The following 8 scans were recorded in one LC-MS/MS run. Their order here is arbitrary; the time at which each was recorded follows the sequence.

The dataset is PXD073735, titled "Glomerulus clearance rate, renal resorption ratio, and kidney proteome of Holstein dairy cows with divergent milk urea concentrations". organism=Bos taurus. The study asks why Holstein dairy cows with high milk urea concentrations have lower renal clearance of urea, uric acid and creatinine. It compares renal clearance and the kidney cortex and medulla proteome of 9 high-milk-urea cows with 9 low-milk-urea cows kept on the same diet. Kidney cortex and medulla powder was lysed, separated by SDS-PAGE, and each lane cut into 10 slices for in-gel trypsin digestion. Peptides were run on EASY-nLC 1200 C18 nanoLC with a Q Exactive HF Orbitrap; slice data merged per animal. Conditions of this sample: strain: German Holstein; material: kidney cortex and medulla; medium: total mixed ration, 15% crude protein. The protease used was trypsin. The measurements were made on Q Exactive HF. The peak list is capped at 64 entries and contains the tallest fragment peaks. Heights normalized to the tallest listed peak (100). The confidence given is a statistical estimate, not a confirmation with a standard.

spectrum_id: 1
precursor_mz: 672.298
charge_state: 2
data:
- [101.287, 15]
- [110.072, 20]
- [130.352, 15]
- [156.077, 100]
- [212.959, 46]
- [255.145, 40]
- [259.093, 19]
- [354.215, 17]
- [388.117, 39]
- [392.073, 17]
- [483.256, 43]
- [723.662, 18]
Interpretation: EEM[Oxidation]QNNVEVVH [99%]
Fragment assignments: immonium H (110.072), y1 (156.077), y2 (255.145), b2 (259.093), y3 (354.215), b3-18 (388.117), y4 (483.256)
tR = 23.9 min

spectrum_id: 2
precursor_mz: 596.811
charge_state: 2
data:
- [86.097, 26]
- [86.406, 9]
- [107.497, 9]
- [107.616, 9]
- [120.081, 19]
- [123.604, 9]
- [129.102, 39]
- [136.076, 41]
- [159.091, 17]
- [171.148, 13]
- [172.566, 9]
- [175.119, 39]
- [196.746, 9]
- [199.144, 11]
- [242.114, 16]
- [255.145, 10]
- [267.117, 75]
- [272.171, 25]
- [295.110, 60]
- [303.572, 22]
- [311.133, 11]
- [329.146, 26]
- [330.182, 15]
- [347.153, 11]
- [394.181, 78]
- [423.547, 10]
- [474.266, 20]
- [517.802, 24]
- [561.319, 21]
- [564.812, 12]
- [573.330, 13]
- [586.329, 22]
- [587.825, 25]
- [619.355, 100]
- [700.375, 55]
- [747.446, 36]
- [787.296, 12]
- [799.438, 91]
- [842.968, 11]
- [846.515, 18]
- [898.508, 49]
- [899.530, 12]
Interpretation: M[Oxidation]FVVNTNVPR [99%]
Fragment assignments: immonium F (120.081), int. VV-28 (171.148), y1 (175.119), int. VV (199.144), y2-17 (255.145), a2 (267.117), y2 (272.171), b2 (295.110), b3-64 (330.182), b3 (394.181), precursor-64^2+ (564.812), y5 (586.329), y6 (700.375), y7 (799.438), y8 (898.508)
tR = 40.2 min

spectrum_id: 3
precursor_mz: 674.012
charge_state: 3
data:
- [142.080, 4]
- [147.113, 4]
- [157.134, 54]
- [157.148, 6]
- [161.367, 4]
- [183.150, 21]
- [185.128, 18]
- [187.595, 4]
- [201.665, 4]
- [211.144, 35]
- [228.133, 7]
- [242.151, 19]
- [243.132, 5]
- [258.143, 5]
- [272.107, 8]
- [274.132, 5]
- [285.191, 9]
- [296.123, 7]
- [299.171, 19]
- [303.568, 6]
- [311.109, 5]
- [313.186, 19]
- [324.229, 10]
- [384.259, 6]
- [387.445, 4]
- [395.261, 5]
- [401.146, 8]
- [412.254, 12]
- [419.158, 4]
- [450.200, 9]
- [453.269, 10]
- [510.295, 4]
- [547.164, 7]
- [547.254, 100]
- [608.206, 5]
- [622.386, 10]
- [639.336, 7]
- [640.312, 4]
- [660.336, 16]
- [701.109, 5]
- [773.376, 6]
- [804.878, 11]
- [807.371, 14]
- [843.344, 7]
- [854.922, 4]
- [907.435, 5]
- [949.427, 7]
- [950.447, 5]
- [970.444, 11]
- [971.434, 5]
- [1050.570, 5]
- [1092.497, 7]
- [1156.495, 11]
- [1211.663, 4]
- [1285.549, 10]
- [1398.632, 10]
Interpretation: AIGAVPLIQ[Deamidated]GEYM[Oxidation]IPC[Propionamide]EK [98%]
Fragment assignments: y1 (147.113), a2 (157.134), int. PL-28 (183.150), b2 (185.128), int. PL (211.144), int. GAV (228.133), b3 (242.151), int. IQ[Deamidated] (243.132), y2-18 (258.143), int. PC[Propionamide] (272.107), y4^2+ (274.132), a4 (285.191), b4 (313.186), int. PLI (324.229), a5 (384.259), int. PC[Propionamide]E (401.146), b5 (412.254), y3 (450.200), int. PLIQ[Deamidated] (453.269), int. PLIQ[Deamidated]G (510.295), y4 (547.254), b7 (622.386), int. PLIQ[Deamidated]GE (639.336), y5 (660.336), y13^2+ (804.878), y6 (807.371), y7 (970.444), b11 (1050.570), y9-64 (1092.497), y9 (1156.495), y10 (1285.549), y11 (1398.632)
tR = 70.0 min

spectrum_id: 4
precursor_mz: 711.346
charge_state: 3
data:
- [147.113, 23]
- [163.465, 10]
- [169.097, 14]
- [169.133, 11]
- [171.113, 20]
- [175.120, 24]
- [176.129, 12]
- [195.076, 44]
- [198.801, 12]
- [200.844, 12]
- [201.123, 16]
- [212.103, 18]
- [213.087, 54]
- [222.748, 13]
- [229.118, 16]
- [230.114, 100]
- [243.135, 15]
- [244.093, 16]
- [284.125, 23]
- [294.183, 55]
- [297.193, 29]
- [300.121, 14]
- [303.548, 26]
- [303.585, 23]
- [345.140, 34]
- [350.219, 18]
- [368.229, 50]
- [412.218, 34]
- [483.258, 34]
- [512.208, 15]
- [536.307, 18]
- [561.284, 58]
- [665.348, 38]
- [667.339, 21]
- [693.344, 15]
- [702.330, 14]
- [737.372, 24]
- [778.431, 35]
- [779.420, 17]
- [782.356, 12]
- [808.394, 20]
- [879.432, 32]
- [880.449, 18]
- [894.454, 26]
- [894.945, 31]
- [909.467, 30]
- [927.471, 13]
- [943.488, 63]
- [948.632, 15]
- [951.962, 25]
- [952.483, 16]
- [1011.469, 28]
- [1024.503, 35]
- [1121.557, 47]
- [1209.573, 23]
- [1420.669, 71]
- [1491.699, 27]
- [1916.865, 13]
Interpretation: TQDPAKAPN[Deamidated]SPDMLEIEFK [85%]
Fragment assignments: y1 (147.113), int. PA (169.097), b2-18 (212.103), b2-17 (213.087), b2 (230.114), int. LE (243.135), int. QD (244.093), int. DPA (284.125), y2 (294.183), int. PAK (297.193), int. PN[Deamidated]S (300.121), b3 (345.140), int. PAKA (368.229), int. DPAK (412.218), y4 (536.307), y9^2+ (561.284), y5 (665.348), y12-17^2+ (702.330), y6 (778.431), y16^2+ (894.454), y7 (909.467), y17^2+ (951.962), b10 (1011.469), y8 (1024.503), y9 (1121.557), y12 (1420.669), y13 (1491.699)
tR = 61.9 min

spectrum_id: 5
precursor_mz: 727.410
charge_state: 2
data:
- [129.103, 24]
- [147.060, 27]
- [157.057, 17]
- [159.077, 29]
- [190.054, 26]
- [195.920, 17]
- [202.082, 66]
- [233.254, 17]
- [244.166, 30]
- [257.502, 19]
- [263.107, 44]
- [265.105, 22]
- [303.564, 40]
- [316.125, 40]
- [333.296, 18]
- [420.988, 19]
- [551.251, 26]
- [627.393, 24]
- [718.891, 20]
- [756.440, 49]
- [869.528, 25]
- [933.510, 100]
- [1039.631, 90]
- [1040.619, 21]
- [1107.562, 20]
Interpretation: NSNVGLIQ[Deamidated]LNRPK [95%]
Fragment assignments: y1-18 (129.103), b2 (202.082), y2 (244.166), b3 (316.125), y5 (627.393), precursor-17^2+ (718.891), y6 (756.440), y7 (869.528), y9 (1039.631)
tR = 38.9 min

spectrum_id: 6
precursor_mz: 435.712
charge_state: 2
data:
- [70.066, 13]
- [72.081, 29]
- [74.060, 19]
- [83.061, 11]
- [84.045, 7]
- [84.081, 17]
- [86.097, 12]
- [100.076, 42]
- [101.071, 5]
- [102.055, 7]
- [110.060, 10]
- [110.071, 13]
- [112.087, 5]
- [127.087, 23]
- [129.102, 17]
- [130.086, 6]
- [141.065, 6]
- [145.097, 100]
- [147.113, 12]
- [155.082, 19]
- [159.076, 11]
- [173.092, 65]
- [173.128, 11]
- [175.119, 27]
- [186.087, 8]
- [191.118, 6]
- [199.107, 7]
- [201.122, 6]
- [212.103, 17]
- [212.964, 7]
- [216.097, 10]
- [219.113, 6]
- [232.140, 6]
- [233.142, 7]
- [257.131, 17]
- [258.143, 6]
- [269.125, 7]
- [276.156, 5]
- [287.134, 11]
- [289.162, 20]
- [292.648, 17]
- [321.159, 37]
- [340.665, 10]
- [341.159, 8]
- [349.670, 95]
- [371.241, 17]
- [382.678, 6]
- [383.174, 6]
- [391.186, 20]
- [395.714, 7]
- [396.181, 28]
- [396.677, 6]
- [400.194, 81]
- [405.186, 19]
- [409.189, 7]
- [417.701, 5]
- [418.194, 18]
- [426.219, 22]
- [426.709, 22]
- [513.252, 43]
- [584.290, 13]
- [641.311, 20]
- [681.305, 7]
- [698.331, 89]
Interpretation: ATGGASHNR [99%]
Fragment assignments: immonium T (74.060), immonium H (110.071), immonium R-17 (112.087), int. TG-18 (141.065), a2 (145.097), b2-18 (155.082), int. TG (159.076), b2 (173.092), y1 (175.119), int. GGA (186.087), b3-18 (212.103), int. TGG (216.097), y4^2+ (257.131), b4-18 (269.125), b4 (287.134), y2 (289.162), y5^2+ (292.648), y6^2+ (321.159), y7-18^2+ (340.665), y7-17^2+ (341.159), y7^2+ (349.670), y8-18^2+ (391.186), y8^2+ (400.194), y3 (426.219), precursor-18^2+ (426.709), y4 (513.252), y5 (584.290), y6 (641.311), y7-17 (681.305), y7 (698.331)
tR = 9.6 min

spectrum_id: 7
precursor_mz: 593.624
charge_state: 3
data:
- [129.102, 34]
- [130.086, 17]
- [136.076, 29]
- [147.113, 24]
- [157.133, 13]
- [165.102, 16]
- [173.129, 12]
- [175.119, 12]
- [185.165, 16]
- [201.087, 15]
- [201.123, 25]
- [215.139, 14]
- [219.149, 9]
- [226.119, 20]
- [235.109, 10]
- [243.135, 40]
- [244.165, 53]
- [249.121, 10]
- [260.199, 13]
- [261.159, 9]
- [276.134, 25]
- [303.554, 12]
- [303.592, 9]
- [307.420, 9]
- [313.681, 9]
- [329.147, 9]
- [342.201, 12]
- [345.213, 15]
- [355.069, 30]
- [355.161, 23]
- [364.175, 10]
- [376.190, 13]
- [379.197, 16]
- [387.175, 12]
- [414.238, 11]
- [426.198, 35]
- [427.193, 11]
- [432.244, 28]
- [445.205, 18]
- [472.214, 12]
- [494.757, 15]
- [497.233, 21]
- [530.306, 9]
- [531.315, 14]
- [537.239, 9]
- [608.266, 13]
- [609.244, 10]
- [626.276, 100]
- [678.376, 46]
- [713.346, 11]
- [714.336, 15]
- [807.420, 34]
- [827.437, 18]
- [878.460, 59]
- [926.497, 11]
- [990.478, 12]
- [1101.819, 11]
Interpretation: PQEAAEFQAEFVSTPK [99%]
Fragment assignments: y1-18 (129.102), y1-17 (130.086), y1 (147.113), int. EA (201.087), b2 (226.119), y2 (244.165), int. FQ (276.134), int. QEA (329.147), y3 (345.213), b3 (355.161), y4-18 (414.238), b4 (426.198), y4 (432.244), y9-18^2+ (494.757), b5 (497.233), y5 (531.315), b6-18 (608.266), b6-17 (609.244), b6 (626.276), y6 (678.376), y7 (807.420), y8 (878.460)
tR = 54.1 min

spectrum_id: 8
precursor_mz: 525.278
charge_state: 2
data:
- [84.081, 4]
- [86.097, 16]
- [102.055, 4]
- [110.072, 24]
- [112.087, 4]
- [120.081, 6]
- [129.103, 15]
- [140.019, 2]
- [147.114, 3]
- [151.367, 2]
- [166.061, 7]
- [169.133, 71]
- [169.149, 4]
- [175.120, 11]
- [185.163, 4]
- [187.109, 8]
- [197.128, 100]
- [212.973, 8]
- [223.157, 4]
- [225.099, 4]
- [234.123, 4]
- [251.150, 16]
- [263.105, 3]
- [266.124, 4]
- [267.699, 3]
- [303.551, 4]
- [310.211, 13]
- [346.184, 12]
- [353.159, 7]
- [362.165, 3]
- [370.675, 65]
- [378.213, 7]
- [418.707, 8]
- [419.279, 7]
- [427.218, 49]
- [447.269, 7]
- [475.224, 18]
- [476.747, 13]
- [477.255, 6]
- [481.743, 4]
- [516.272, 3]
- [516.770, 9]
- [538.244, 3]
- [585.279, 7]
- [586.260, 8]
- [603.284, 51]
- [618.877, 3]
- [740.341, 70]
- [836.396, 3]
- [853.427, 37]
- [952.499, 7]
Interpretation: PVIHQEGNR [99%]
Fragment assignments: immonium L/I (86.097), immonium E (102.055), immonium H (110.072), immonium R-17 (112.087), a2 (169.133), y1 (175.120), b2 (197.128), int. IH-28 (223.157), int. IH (251.150), int. HQ (266.124), b3 (310.211), y3 (346.184), y6-17^2+ (362.165), y6^2+ (370.675), y7-17^2+ (418.707), a4 (419.279), y7^2+ (427.218), b4 (447.269), y4 (475.224), y8^2+ (476.747), precursor-18^2+ (516.272), precursor-17^2+ (516.770), y5-18 (585.279), y5-17 (586.260), y5 (603.284), y6 (740.341), y7-17 (836.396), y7 (853.427), y8 (952.499)
tR = 19.2 min